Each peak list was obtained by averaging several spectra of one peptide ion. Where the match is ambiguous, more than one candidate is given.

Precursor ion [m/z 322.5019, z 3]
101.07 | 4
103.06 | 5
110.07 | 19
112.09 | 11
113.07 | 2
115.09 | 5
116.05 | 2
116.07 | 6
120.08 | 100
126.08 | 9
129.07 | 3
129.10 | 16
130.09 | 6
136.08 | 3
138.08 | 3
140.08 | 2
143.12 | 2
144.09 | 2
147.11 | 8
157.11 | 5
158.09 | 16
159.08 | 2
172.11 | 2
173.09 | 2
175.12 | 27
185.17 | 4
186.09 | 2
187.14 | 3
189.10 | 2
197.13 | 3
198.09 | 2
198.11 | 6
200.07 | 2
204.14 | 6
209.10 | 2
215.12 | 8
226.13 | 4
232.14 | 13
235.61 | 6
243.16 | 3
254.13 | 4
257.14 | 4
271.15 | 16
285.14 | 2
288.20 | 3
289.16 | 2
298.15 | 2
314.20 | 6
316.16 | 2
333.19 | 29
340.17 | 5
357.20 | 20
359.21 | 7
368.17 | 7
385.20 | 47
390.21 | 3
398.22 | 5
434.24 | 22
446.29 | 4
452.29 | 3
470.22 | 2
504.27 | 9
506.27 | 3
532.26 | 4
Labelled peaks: 175.12 y1+ +R, 232.14 y2+ +G, 333.19 y3+ +T, 434.24 y4+ +T, 271.15 b2+ +RN, 385.20 b3+ +N, 532.26 b4+ +F, 157.11 y1-H2O+, 158.09 y1-NH3+, 215.12 y2-NH3+, 316.16 y3-NH3+, 254.13 b2-NH3+, 368.17 b3-NH3+, 243.16 a2+, 357.20 a3+, 504.27 a4+, 159.08 TG internal, 112.09 imm(R-NH3), 120.08 imm(F)
Likeliest peptide: RNNFTTGR
Match confidence: 0.99
PTMs: none | Backbone bonds with an ion: 6 of 7 | Source protein: CTP synthase (pyrG, P0A7E5) | Residues: 87-94 | Species: Escherichia coli

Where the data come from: Sample species: Escherichia coli. Fragmented using HCD.